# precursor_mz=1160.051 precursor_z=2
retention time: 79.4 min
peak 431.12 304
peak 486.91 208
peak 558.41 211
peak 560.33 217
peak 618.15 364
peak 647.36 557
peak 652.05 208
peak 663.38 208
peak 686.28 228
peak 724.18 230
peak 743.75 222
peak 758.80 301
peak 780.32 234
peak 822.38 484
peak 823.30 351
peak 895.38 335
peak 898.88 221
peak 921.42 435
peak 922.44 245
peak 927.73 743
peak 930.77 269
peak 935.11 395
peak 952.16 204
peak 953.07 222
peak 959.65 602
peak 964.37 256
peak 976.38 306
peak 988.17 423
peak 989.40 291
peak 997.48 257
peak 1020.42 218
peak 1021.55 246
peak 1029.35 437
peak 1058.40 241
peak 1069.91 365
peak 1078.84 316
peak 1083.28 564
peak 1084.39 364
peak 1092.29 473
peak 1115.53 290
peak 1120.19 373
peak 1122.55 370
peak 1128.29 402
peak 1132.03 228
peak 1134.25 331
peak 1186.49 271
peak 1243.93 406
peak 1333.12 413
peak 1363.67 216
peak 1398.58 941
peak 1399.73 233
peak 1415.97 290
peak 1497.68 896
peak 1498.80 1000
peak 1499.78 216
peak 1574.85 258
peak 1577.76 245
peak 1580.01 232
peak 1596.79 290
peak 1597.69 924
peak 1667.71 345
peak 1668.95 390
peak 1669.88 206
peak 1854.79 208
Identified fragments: 822.38 (y8) | 921.42 (y9 +V) | 1020.42 (y10 +V) | 895.38 (b9) | 1398.58 (b14) | 1497.68 (b15 +V) | 1596.79 (b16 +V) | 1667.71 (b17 +A) | 1058.40 (b21++) | 1122.55 (b22++ +Q) | 922.44 (y9 isotope) | 1399.73 (b14 isotope) | 1498.80 (b15 isotope)
Peptide: VVTAAHC(cam)GVTTSDVVVAGEFDQG [0.90]
Calculated monoisotopic mass: 2318.0849 Da | Backbone bonds with an ion: 8 of 22 | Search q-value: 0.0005 | Neutral mass: 2318.087 Da | Peptide ends: one end was not made by the enzyme | Residues whose order the peaks leave open: V1-V9, T10-D13, G18-D21

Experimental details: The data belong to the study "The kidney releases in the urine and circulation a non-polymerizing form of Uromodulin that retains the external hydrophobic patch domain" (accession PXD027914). Source organism: Homo sapiens. The digestion used chymotrypsin. Fragmented by CID. Fragment tolerance: 0.5 m/z.